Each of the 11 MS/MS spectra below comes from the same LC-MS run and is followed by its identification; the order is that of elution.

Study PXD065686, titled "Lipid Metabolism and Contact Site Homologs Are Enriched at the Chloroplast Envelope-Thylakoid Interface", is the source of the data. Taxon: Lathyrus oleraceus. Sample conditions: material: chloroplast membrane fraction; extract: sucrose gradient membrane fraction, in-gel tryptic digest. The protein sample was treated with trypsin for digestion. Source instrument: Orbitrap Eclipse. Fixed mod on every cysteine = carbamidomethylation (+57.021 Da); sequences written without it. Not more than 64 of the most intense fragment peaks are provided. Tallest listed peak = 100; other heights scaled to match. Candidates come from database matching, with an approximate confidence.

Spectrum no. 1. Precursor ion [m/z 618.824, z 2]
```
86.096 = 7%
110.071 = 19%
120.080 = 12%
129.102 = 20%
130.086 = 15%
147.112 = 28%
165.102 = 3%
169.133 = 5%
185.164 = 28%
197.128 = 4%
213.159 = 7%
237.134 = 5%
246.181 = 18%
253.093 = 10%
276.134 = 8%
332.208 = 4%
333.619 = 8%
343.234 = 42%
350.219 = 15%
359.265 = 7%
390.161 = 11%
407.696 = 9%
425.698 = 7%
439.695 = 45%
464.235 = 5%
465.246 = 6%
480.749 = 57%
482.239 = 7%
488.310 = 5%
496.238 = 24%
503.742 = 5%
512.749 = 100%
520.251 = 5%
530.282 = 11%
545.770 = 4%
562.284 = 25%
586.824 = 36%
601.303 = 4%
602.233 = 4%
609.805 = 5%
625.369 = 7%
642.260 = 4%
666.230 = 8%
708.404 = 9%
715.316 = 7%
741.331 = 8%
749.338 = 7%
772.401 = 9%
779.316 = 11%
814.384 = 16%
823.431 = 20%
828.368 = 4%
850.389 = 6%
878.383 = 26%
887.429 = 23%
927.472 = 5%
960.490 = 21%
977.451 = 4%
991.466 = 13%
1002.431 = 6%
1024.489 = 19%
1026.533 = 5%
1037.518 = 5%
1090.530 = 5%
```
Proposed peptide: IVHDM[Oxidation]HELVK 99%
Monoisotopic mass: 1235.6332 Da; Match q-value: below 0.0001; Protein match: monogalactosyldiacylglycerol synthase (KIW84_060695, A0A9D4W2X5); Position in protein: 512-521; Stretches of unproven order: none
Identified fragments: 512.749: y_8++; 480.749: y_8-CH4SO++; 439.695: b_7++; 586.824: prec-CH4SO++; 185.164: a_2; 147.112: y_1; 878.383: b_7; 562.284: y_9++; 496.238: b_8++; 887.429: y_7; 960.490: y_8-CH4SO; 823.431: y_7-CH4SO; 129.102: y_1-H2O; 110.071: imm H; 1024.489: y_8; 246.181: y_2; 814.384: b_7-CH4SO; 130.086: y_1-NH3; 350.219: b_3; 991.466: b_8; 530.282: y_9-CH4SO++; 253.093: int(HD); 708.404: y_6-CH4SO; 772.401: y_6; 625.369: y_5; 86.096: imm L/I; 213.159: b_2; 359.265: y_3; 749.338: b_6; 850.389: a_7; 465.246: b_4; 503.742: y_8-H2O++; 488.310: y_4; 1026.533: b_9-CH4SO; 927.472: b_8-CH4SO; 1090.530: b_9; 237.134: int(VH); 545.770: b_9++; 332.208: b_3-H2O

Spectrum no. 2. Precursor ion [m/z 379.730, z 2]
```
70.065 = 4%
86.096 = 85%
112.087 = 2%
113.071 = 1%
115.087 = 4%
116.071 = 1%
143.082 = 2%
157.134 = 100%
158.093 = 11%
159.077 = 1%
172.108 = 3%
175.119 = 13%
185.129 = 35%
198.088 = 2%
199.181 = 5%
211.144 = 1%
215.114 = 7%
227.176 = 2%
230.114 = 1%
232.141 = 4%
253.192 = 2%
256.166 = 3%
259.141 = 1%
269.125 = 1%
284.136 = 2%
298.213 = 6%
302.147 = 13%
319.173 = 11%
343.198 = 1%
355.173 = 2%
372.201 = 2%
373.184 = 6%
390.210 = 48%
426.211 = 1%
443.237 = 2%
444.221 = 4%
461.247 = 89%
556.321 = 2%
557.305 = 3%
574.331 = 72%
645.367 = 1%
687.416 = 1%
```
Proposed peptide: ALLAASGR 99%
Monoisotopic mass: 757.4446 Da; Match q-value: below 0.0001; Protein match: dihydrolipoyl dehydrogenase (KIW84_040884, A0A9D4X8H0); Position in protein: 130-137; Stretches of unproven order: none
Identified fragments: 157.134: a_2; 461.247: y_5; 86.096: imm L/I; 574.331: y_6; 390.210: y_4; 185.129: b_2; 302.147: y_3-NH3; 175.119: y_1; 158.093: y_1-NH3; 319.173: y_3; 215.114: y_2-NH3; 373.184: y_4-NH3; 298.213: b_3; 199.181: int(LL-CO); 115.087: int(AA-CO); 444.221: y_5-NH3; 232.141: y_2; 256.166: int(LAA); 557.305: y_6-NH3; 443.237: y_5-H2O; 556.321: y_6-H2O; 112.087: imm R-NH3; 227.176: int(LL); 372.201: y_4-H2O; 143.082: int(AA); 687.416: y_7; 230.114: int(AAS); 159.077: int(AS); 343.198: int(LAAS)

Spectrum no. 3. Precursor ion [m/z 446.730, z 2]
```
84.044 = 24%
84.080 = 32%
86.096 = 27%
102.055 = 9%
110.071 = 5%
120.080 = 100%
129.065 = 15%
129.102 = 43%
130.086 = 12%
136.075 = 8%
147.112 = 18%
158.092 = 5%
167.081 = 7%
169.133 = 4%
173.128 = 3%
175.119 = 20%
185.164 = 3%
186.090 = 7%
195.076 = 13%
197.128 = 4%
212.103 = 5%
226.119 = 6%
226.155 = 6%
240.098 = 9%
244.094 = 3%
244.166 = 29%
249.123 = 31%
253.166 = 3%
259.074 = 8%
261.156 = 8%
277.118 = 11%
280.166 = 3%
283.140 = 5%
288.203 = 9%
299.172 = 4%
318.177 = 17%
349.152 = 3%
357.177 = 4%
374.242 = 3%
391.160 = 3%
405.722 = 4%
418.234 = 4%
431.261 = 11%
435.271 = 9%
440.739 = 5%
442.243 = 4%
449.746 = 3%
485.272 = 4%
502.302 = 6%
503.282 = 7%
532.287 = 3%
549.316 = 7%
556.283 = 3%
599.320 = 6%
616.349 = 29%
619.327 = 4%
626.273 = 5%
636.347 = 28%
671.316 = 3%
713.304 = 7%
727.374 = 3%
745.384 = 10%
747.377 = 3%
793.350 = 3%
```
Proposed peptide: FENALGNK 99%
Monoisotopic mass: 891.4450 Da; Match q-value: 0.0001; Stretches of unproven order: none
Identified fragments: 120.080: imm F; 129.102: y_1-H2O; 84.080: imm K-NH3; 249.123: a_2; 616.349: y_6; 86.096: imm L/I; 84.044: imm E-H2O; 147.112: y_1; 318.177: y_3; 130.086: y_1-NH3; 277.118: b_2; 431.261: y_4; 745.384: y_7; 102.055: imm E; 261.156: y_2; 502.302: y_5; 599.320: y_6-NH3; 485.272: y_5-NH3; 299.172: int(NAL); 244.094: int(EN); 727.374: y_7-H2O; 391.160: b_3

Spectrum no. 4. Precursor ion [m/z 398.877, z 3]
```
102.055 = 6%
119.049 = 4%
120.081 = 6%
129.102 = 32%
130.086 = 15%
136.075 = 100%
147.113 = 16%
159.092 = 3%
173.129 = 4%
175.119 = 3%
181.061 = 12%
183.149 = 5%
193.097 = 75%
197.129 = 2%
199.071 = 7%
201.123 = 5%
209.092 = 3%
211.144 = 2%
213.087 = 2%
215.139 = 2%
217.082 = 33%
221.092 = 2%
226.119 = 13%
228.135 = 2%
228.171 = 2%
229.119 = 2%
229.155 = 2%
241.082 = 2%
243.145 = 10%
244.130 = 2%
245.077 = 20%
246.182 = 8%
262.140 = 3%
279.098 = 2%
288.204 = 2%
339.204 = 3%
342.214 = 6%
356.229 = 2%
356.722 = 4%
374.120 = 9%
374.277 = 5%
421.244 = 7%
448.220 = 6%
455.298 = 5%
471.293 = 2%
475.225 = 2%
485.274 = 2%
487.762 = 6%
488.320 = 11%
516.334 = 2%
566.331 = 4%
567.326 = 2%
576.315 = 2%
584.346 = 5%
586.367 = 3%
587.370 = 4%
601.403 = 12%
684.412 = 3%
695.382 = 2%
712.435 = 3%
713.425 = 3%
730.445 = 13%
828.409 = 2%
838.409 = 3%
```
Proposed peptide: KVEFDKWDK 90%
Monoisotopic mass: 1193.6081 Da; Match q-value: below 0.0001; Protein match: Uncharacterized protein (KIW84_040119, A0A9D4X670); Position in protein: 76-84; Stretches of unproven order: K1-V2, F4-D5
Identified fragments: 129.102: y_1-H2O; 147.113: y_1; 130.086: y_1-NH3; 120.081: imm F; 102.055: imm E; 448.220: y_3; 262.140: y_2; 339.204: b_3-H2O; 838.409: y_6; 159.092: imm W; 228.171: b_2; 244.130: y_2-H2O; 475.225: y_7-H2O++; 576.315: y_4; 211.144: b_2-NH3
Likely co-fragmented peptide: GYDEELNKVK/3 at m/z 398.87, with 221.092: b_2; 246.182: y_2; 374.277: y_3; 488.320: y_4; 601.403: y_5; 730.445: y_6

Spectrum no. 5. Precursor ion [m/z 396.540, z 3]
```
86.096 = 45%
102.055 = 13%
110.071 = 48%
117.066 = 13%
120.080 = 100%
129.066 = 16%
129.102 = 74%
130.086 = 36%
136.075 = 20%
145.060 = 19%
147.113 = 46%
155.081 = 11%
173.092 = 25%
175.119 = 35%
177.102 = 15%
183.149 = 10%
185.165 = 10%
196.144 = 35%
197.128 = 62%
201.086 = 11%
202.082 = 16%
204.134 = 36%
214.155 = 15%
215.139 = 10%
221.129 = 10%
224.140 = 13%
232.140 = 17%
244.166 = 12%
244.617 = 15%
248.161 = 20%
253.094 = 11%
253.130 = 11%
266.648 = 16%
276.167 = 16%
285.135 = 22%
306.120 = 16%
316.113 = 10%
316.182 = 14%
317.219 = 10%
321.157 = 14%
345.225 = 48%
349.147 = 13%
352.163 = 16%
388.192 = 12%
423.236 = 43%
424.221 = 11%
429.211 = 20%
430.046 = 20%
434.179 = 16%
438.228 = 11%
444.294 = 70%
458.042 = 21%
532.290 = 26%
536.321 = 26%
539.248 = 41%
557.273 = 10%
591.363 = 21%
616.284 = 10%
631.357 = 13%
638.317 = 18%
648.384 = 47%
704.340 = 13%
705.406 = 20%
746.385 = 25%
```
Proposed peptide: QLAEDVHFTK 99%
Monoisotopic mass: 1186.5982 Da; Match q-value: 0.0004; Protein match: ATP-dependent zinc metalloprotease FTSH 12 (KIW84_044279, A0A9D4XHG0); Position in protein: 666-675; Stretches of unproven order: Q1-E4, H7-F8
Identified fragments: 120.080: imm F; 129.102: y_1-H2O; 110.071: imm H; 147.113: y_1; 86.096: imm L/I; 539.248: b_5-H2O; 130.086: y_1-NH3; 532.290: y_4; 746.385: y_6; 429.211: y_7-H2O++; 248.161: y_2; 638.317: b_6-H2O; 352.163: int(DVH); 266.648: y_4++; 214.155: a_2; 316.182: y_5++; 224.140: b_2-H2O; 631.357: y_5; 102.055: imm E; 388.192: b_7-H2O++; 424.221: b_4-H2O; 316.113: int(AED)
Likely co-fragmented peptide: SGGFVIGR/2 at m/z 396.72, with 145.060: b_2; 175.119: y_1; 202.082: b_3; 232.140: y_2; 345.225: y_3; 444.294: y_4; 591.363: y_5; 648.384: y_6; 705.406: y_7

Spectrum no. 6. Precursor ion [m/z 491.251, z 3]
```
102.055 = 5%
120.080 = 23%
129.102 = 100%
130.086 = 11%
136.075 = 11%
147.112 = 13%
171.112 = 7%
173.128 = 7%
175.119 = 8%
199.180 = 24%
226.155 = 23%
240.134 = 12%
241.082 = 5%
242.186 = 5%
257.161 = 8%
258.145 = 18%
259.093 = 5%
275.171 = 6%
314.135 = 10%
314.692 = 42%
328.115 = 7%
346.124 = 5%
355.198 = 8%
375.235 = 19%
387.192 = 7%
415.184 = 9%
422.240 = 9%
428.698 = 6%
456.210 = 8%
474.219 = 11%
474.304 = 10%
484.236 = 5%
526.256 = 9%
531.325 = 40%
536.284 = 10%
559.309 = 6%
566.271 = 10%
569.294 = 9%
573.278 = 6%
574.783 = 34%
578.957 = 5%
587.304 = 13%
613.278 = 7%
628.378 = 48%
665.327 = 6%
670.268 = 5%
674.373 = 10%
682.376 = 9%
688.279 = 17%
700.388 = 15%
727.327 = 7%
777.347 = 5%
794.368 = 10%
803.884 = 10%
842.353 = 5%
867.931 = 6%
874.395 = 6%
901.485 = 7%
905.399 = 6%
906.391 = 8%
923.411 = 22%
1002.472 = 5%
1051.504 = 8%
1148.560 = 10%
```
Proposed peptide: GVPTDTTGDPGVTVR 98%
Monoisotopic mass: 1470.7314 Da; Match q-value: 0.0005; Protein match: Long chain acyl-CoA synthetase 9 (KIW84_061175, A0A9D5A3T3); Position in protein: 27-41; Stretches of unproven order: G1-T4, D5-D9, T13-V14
Identified fragments: 129.102: a_2; 628.378: y_6; 314.692: y_6++; 531.325: y_5; 226.155: a_3; 923.411: b_10-H2O; 375.235: y_3; 258.145: int(GVT); 240.134: int(GVT-H2O); 474.304: y_4; 314.135: int(PTD); 415.184: int(PTDT); 257.161: y_2-NH3; 175.119: y_1; 355.198: b_4
Likely co-fragmented peptide: LIKEESLPKEEENFQK/4 at m/z 491.01, with 147.112: y_1; 275.171: y_2; 422.240: y_3; 536.284: y_4; 665.327: y_5; 700.388: b_6; 794.368: y_6; 1051.504: y_8; 1148.560: y_9

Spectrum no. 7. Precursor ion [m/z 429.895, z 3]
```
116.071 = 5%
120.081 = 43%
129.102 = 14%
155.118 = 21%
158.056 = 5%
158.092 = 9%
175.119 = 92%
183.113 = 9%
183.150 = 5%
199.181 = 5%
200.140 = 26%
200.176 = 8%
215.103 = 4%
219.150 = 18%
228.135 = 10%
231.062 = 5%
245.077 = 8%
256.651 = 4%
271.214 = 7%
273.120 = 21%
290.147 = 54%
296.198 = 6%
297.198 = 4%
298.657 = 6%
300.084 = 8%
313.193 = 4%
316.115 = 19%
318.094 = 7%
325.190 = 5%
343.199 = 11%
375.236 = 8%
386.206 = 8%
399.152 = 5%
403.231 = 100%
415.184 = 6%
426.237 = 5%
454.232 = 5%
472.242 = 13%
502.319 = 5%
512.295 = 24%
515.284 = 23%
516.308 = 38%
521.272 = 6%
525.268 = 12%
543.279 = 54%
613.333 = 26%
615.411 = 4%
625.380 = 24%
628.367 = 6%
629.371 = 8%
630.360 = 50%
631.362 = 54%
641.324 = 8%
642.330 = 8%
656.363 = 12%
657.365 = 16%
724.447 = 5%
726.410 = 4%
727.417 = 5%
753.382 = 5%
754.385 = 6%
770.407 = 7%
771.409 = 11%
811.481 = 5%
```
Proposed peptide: FVDDSVIHTVR 99%
Monoisotopic mass: 1286.6619 Da; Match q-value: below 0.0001; Protein match: rRNA methyltransferase YlbH (KIW84_011972, A0A9D5BGG0); Position in protein: 287-297; Stretches of unproven order: F1-V2, T9-V10
Identified fragments: 175.119: y_1; 120.081: imm F; 512.295: y_4; 625.380: y_5; 219.150: a_2; 158.092: y_1-NH3; 375.236: y_3; 300.084: int(DDS-H2O); 318.094: int(DDS); 521.272: y_9++; 811.481: y_7; 724.447: y_6; 256.651: y_4++; 313.193: y_5++
Likely co-fragmented peptide: KVDEAINIIDR/3 at m/z 429.24, with 290.147: y_2; 343.199: b_3; 403.231: y_3; 472.242: b_4; 543.279: b_5; 630.360: y_5; 656.363: b_6; 770.407: b_7

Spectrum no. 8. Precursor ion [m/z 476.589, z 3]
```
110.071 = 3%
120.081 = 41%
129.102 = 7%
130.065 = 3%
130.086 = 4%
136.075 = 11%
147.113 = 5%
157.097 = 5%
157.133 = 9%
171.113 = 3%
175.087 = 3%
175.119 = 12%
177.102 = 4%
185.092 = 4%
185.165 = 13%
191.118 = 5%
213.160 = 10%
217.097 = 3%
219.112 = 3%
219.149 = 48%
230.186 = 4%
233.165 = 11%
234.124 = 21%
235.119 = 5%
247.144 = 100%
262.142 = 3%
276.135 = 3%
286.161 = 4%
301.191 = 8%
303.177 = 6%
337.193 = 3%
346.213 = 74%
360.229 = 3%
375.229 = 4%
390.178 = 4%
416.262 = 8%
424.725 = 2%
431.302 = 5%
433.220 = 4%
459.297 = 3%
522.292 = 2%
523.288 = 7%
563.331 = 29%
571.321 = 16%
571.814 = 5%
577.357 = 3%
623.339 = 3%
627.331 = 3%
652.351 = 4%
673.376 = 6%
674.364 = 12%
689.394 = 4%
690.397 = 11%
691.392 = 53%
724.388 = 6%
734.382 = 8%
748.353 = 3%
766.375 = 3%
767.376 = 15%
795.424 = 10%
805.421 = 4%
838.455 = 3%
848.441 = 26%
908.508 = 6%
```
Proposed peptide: SPTPHIATTFLDK 99%
Monoisotopic mass: 1426.7456 Da; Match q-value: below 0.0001; Protein match: Magnesium-dependent phosphatase 1 (KIW84_072597, A0A9D4VLE2); Position in protein: 73-85; Stretches of unproven order: S1-P2
Identified fragments: 120.081: imm F; 795.424: y_7; 523.288: y_9++; 129.102: y_1-H2O; 724.388: y_6; 908.508: y_8; 571.814: y_10++; 147.113: y_1; 157.097: a_2; 805.421: b_8; 130.086: y_1-NH3; 185.092: b_2; 375.229: y_3; 262.142: y_2; 623.339: y_5; 110.071: imm H; 522.292: y_4

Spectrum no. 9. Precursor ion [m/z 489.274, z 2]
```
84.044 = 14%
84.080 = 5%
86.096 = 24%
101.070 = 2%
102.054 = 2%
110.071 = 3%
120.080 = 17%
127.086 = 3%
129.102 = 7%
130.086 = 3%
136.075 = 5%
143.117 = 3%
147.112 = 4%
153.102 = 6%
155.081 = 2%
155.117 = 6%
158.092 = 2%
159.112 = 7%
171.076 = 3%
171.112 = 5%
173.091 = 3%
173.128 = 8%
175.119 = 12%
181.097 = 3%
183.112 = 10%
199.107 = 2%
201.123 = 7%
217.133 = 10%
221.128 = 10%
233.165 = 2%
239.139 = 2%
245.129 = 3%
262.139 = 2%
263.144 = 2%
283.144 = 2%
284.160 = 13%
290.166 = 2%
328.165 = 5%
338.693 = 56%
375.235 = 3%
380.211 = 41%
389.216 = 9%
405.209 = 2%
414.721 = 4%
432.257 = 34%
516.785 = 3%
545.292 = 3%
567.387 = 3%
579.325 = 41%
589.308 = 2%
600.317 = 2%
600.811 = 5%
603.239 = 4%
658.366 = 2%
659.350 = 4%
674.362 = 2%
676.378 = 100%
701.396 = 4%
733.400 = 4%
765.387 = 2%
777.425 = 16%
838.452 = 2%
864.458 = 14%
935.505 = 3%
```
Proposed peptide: LSTPFGSLR 99%
Monoisotopic mass: 976.5342 Da; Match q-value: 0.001; Protein match: Ribosome maturation factor RimP N-terminal domain-containing protein (KIW84_052471, A0A9D4WMS0); Position in protein: 304-312; Stretches of unproven order: S7-L8
Identified fragments: 676.378: y_6; 338.693: y_6++; 579.325: y_5; 380.211: y_7-H2O++; 432.257: y_4; 86.096: imm L/I; 120.080: imm F; 777.425: y_7; 864.458: y_8; 284.160: b_3-H2O; 175.119: y_1; 183.112: b_2-H2O; 217.133: int(PF-CO); 389.216: y_7++; 173.128: a_2; 201.123: b_2; 171.112: int(TP-CO); 659.350: y_6-NH3; 245.129: int(PF); 181.097: int(TP-H2O); 375.235: y_3; 290.166: y_5++; 658.366: y_6-H2O; 158.092: y_1-NH3; 199.107: int(TP)

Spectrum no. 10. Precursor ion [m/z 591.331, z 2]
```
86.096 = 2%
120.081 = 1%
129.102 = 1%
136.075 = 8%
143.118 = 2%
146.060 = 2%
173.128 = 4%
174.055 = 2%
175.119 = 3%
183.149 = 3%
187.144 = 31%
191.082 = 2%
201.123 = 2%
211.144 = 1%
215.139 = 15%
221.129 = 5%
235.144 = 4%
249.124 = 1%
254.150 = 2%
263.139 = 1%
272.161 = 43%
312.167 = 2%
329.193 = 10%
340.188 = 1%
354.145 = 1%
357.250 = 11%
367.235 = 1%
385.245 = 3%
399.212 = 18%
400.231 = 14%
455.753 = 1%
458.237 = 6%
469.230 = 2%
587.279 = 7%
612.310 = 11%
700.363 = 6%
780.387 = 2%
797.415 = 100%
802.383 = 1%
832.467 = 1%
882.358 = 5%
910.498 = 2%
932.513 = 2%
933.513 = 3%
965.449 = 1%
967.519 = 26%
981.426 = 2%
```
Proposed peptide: TLGLPLEEPGR 99%
Monoisotopic mass: 1180.6452 Da; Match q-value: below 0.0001; Protein match: Protein PLASTID TRANSCRIPTIONALLY ACTIVE 10 (KIW84_054056, A0A9D5AHM6); Position in protein: 558-568; Stretches of unproven order: T1-L2, P9-G10
Identified fragments: 797.415: y_7; 272.161: b_3; 187.144: a_2; 967.519: y_9; 399.212: y_7++; 215.139: b_2; 357.250: a_4; 329.193: y_3; 587.279: y_5; 458.237: y_4; 700.363: y_6; 385.245: b_4; 183.149: int(LP-CO); 175.119: y_1; 469.230: int(PLEE); 86.096: imm L/I; 312.167: y_3-NH3; 254.150: b_3-H2O; 780.387: y_7-NH3; 910.498: y_8; 932.513: b_9-H2O; 211.144: int(LP); 455.753: y_8++; 367.235: b_4-H2O; 340.188: int(PLE)

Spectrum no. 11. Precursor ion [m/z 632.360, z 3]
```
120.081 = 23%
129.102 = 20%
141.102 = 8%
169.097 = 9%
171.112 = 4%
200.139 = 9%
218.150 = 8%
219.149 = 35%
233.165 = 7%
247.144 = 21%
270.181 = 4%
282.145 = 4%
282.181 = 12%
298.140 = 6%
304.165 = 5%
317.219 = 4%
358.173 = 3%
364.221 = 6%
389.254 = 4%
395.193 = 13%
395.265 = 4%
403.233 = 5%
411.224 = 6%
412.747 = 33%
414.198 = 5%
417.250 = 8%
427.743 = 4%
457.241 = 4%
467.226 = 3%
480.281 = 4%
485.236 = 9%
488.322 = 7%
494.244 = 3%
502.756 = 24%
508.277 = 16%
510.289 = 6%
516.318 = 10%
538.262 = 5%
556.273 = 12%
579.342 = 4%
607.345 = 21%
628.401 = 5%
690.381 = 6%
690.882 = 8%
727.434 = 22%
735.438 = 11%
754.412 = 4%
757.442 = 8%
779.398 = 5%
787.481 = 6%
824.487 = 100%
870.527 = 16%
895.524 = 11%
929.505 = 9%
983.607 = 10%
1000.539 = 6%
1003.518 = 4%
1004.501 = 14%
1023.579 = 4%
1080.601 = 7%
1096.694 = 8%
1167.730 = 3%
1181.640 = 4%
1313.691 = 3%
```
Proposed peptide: VFVGLPTTGGAAPPAEIVKA 99%
Monoisotopic mass: 1894.0564 Da; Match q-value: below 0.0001; Protein match: Mitochondrial phosphate carrier protein 3 (KIW84_033143, A0A9D5AZK3); Position in protein: 346-365; Stretches of unproven order: V1-F2, V3-G4, P6-T8, P14-I17, K19-A20
Identified fragments: 824.487: y_8; 219.149: a_2; 412.747: y_8++; 120.081: imm F; 727.434: y_7; 247.144: b_2; 607.345: int(PPAEIV); 508.277: int(PPAEI); 395.193: int(PPAE); 895.524: y_9; 516.318: b_5; 929.505: b_10; 485.236: int(PTTGGA); 169.097: int(AP); 200.139: y_2-H2O; 417.250: int(FVGL); 218.150: y_2; 690.882: y_15++ isotope; 141.102: int(AP-CO); 1080.601: y_12; 488.322: a_5; 411.224: int(PAEI); 1000.539: b_11; 510.289: int(PAEIV); 298.140: int(PAE); 364.221: y_7++; 690.381: y_15++; 304.165: int(FVG); 403.233: b_4; 414.198: int(PTTGG); 171.112: int(GL); 270.181: int(VGL); 317.219: y_3; 1023.579: y_11